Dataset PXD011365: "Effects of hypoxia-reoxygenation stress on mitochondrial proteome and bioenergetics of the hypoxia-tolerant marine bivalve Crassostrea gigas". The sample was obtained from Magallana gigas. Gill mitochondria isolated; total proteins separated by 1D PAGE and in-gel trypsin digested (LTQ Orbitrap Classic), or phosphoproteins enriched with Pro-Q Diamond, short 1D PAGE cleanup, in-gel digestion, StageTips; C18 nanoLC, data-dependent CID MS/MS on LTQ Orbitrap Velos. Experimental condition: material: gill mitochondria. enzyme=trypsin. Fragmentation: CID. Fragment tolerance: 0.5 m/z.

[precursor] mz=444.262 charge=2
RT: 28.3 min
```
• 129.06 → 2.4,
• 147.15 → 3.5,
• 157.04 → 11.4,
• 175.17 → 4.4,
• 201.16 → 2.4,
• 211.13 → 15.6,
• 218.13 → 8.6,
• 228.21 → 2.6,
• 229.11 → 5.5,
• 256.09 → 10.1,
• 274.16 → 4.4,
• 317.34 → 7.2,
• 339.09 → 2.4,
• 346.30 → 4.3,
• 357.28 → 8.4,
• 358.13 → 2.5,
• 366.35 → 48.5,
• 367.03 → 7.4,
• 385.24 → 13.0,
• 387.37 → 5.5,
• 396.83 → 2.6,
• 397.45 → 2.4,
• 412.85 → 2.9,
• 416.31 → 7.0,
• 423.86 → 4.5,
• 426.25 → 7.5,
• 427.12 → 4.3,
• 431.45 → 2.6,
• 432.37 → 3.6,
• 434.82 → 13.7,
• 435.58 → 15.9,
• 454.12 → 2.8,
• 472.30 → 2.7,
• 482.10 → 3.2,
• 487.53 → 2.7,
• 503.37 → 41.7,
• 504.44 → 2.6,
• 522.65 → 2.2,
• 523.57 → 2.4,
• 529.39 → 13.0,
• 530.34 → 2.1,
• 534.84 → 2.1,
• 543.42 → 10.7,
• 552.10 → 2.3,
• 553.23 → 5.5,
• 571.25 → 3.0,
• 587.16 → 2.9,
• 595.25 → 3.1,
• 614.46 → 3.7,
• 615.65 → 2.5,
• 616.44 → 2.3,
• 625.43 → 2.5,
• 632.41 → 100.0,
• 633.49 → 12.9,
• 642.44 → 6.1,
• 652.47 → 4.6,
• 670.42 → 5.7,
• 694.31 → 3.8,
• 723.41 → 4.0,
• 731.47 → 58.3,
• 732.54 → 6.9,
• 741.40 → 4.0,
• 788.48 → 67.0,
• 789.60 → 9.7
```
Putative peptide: VGVESVVAK
How sure: 99%
Runners-up: none close
Modified residues: none
Chemical formula: C39H70N10O13
Theoretical neutral mass: 886.5124 Da
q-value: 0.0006
Precursor neutral mass: 886.509 Da
Order not shown by the fragments: none
Fragment matches: 147.15: y1+, 218.13: y2+, 317.34: y3+, 416.31: y4+, 503.37: y5+, 632.41: y6+, 731.47: y7+, 366.35: y7++, 788.48: y8+, 157.04: b2+, 256.09: b3+, 385.24: b4+, 472.30: b5+, 571.25: b6+, 670.42: b7+, 741.40: b8+, 201.16: y2-NH3+, 614.46: y6-H2O+, 652.47: b7-H2O+, 723.41: b8-H2O+, 228.21: a3+, 543.42: a6+, 642.44: a7+, 357.28: a4+ or y7-H2O++, 435.58: prec-H2O++, 504.44: y5+ 13C, 633.49: y6+ 13C, 732.54: y7+ 13C, 789.60: y8+ 13C